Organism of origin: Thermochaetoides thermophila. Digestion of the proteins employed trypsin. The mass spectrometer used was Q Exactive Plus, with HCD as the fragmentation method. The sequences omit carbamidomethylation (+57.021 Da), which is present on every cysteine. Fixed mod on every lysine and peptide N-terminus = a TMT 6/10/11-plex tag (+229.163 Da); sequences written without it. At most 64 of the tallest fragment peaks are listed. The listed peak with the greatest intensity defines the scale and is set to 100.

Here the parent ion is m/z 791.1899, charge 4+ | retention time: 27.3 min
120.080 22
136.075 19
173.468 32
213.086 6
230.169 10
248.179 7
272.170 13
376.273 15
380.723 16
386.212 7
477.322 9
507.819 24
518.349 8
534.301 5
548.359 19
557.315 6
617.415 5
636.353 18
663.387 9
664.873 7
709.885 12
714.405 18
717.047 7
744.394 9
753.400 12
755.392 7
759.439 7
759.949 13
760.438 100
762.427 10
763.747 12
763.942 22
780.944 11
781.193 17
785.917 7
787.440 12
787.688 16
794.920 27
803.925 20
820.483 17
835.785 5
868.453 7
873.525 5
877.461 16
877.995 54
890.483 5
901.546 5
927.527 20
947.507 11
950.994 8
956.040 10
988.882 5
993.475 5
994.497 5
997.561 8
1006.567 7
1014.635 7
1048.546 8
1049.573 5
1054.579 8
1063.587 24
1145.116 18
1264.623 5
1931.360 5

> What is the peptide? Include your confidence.
GEQLKPGCVVIDVGTNYIPDATK
Probability: 99%
Next best: none found

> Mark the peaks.
760.438 y5
877.995 b12^2
507.819 b5^2
1063.587 b16^2
763.942 b10^2
927.527 b13^2
548.359 y3
136.075 imm. Y
1145.116 b17^2
714.405 b9^2
820.483 b11^2
380.723 y5^2
376.273 y1
956.040 b14^2
230.169 whole tag
663.387 y4
477.322 y2
1054.579 b16-H2O^2
997.561 b15-H2O^2
1006.567 b15^2
1014.635 b5
664.873 b8^2
213.086 internal PD
873.525 y6

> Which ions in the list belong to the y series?
y1, y2, y3, y4, y5 and y6.

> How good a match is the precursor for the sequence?
We calculate m/z 791.1925, so the error is -3.3 ppm.

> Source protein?
C-1-tetrahydrofolate synthase, cytoplasmic (CTHT_0045900, G0S9H4, Chaetomium thermophilum), residues 355 to 377.